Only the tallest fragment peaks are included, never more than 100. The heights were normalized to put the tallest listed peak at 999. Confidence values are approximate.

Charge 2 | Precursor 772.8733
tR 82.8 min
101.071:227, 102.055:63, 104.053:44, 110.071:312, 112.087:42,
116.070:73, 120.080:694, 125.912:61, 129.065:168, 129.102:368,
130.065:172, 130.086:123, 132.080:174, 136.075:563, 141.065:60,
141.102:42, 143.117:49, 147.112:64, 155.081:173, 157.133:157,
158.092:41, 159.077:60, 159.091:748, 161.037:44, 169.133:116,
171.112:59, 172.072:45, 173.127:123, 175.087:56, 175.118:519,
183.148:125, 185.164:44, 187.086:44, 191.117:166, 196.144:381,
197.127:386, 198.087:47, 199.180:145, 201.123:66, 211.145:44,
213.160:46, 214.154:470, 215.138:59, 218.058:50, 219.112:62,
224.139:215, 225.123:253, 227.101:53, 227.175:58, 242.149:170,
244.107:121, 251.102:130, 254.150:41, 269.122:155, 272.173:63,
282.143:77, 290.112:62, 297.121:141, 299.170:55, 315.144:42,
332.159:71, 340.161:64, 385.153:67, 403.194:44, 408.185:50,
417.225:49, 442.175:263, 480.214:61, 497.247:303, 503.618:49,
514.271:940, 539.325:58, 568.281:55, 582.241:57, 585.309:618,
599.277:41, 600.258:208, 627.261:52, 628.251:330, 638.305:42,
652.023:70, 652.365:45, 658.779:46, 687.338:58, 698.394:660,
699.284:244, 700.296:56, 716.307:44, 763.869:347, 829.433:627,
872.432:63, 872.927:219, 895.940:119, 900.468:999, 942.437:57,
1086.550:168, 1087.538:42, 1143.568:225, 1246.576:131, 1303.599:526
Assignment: QLGCGWAMLAPGNAR
Est. probability: 99%
Mass error: -4.4 ppm
Share of listed intensity explained: 59%
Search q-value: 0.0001
Protein's organism: Homo sapiens
Neutral mass: 1543.732 Da
Order not fixed by the main ion series: Q1-L2, P11-A14
Peak annotations:
  101.071 a1
  104.053 immonium M
  112.087 immonium R-17
  143.117 int LG-28
  155.081 int PG
  158.092 y1-17
  159.091 immonium W
  161.037 int GC
  171.112 int LG
  172.072 int GN
  175.118 y1
  214.154 a2
  218.058 int GCG
  224.139 b2-18
  225.123 b2-17
  242.149 b2
  244.107 int GW
  269.122 int PGN
  282.143 b3-17
  299.170 b3
  315.144 int GWA
  340.161 int APGN
  385.153 b4-17
  442.175 b5-17
  497.247 y5-17
  514.271 y5
  568.281 y6-17
  585.309 y6
  628.251 b6-17
  698.394 y7
  699.284 b7-17
  763.869 p-18^2
  829.433 y8
  900.468 y9
  942.437 b9-18
  1086.550 y10
  1143.568 y11
  1246.576 y12
  1303.599 y13

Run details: The study covers Mycobacterium tuberculosis and Homo sapiens. Experimental condition: extract: FASP tryptic digest. Proteolysis: trypsin. Recorded with HCD fragmentation (instrument: Q Exactive).